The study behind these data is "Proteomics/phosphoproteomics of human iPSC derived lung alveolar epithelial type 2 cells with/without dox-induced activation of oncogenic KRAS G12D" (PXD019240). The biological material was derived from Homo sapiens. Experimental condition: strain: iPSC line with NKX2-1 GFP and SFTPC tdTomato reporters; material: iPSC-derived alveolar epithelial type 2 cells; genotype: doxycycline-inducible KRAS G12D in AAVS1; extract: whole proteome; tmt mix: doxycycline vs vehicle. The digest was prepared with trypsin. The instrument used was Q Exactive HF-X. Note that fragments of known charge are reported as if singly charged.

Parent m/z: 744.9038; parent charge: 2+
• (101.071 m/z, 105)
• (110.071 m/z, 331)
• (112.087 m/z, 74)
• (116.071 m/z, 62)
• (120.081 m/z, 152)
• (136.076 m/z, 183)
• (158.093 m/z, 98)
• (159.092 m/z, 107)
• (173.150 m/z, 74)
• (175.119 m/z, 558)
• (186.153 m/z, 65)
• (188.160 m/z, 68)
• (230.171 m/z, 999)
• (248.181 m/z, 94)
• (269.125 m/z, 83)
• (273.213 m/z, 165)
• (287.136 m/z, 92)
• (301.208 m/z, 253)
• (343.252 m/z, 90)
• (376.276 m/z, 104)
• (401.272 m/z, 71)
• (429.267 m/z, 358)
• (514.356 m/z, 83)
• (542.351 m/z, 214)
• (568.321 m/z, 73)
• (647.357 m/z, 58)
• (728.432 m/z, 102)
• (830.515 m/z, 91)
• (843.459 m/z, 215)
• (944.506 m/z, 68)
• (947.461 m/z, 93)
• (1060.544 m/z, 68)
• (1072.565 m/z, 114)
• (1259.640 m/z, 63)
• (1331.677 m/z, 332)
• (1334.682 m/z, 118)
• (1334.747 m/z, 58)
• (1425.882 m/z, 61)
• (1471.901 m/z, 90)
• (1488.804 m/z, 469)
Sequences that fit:
- (tmt)-AQIWDTAGLER | 0.99
Theoretical neutral mass: 1487.7935 Da; Precursor mass error: -0.3 ppm; Intensity explained: 66%; Backbone bonds with an ion: 8 of 10; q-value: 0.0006; From protein: Ras-related protein Rab-25 (RAB25, P57735); Location: 63-73; Protein's organism: Homo sapiens
Peak identities: [(230.171, "intact tag"), (175.119, "y1"), (1488.804, "precursor"), (429.267, "b2"), (301.208, "b1"), (843.459, "b5"), (542.351, "b3"), (273.213, "a1"), (1072.565, "b8"), (159.092, "imm W"), (101.071, "imm Q"), (728.432, "b4"), (158.093, "y1-NH3"), (947.461, "y8"), (287.136, "y2-NH3"), (514.356, "a3"), (112.087, "imm R-NH3"), (401.272, "a2"), (944.506, "b6"), (1060.544, "y9")]